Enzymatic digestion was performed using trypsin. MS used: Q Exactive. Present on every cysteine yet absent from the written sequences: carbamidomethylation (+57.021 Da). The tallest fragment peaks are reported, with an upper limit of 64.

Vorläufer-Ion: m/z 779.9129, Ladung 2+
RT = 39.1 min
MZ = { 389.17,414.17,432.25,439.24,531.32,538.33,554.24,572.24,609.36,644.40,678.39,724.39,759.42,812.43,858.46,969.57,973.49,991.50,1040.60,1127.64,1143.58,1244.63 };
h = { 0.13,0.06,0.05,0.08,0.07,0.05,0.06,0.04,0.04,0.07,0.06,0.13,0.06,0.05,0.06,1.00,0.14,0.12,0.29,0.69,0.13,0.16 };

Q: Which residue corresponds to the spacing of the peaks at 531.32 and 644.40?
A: The residue mass of leucine or isoleucine (L/I) is 113.08, which matches the gap of 113.08.

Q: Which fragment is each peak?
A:
432.25 → y(4)+
531.32 → y(5)+
644.40 → y(6)+
969.57 → y(9)+
1040.60 → y(10)+
1127.64 → y(11)+
572.24 → b(6)-H2O+
609.36 → int. PIDIVA

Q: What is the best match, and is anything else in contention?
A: SASWSAPIDIVADVK [firm, 99%]

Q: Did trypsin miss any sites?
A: Zero.